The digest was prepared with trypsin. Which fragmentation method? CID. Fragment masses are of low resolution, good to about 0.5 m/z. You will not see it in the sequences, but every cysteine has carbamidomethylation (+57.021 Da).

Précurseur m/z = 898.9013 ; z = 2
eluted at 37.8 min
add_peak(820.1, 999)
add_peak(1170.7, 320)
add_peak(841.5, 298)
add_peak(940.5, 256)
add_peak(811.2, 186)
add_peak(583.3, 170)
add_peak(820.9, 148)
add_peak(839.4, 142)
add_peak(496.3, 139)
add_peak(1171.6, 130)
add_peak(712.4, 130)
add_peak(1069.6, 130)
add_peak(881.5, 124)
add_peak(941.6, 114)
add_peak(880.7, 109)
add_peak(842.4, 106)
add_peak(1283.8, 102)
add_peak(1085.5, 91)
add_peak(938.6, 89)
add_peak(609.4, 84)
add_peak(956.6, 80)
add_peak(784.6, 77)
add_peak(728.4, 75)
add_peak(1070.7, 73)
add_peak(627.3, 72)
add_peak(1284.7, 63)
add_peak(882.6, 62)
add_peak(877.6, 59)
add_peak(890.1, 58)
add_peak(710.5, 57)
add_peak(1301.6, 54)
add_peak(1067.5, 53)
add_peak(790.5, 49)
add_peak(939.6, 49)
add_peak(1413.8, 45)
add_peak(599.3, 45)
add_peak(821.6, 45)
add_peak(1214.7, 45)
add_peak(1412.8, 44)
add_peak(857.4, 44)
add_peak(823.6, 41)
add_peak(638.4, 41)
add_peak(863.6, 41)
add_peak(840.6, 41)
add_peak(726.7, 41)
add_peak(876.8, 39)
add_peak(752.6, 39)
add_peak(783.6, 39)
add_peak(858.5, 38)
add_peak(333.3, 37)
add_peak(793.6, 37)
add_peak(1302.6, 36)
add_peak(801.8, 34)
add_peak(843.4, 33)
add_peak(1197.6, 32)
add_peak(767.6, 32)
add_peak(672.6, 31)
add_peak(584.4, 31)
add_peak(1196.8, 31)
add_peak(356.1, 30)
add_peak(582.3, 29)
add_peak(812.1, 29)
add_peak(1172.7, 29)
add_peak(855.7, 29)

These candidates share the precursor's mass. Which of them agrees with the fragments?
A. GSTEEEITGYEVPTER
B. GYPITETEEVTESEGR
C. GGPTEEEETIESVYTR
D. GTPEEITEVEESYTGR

It is D, GTPEEITEVEESYTGR. Match counts for b and y ions: 3 for A, 0 for B, 3 for C and 18 for D.

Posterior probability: 90%
Identified fragments: y3 (333.3) | y4 (496.3) | y5 (583.3) | y5 M+1 (584.4) | a6 (599.3) | b6-H2O (609.4) | b6 (627.3) | b7-H2O (710.5) | y6 (712.4) | b7 (728.4) | y14-H2O++ (811.2) | y14++ (820.1) | b8-H2O (839.4) | y7 (841.5) | y7 M+1 (842.4) | b8 (857.4) | precursor-H2O++ (890.1) | b9-H2O (938.6) | b9-H2O M+1 (939.6) | y8 (940.5) | y8 M+1 (941.6) | b9 (956.6) | b10-H2O (1067.5) | y9 (1069.6) | y9 M+1 (1070.7) | b10 (1085.5) | y10 (1170.7) | y10 M+1 (1171.6) | b11 (1214.7) | y11 (1283.8) | y11 M+1 (1284.7) | b12 (1301.6) | b12 M+1 (1302.6) | y12 (1412.8) | y12 M+1 (1413.8)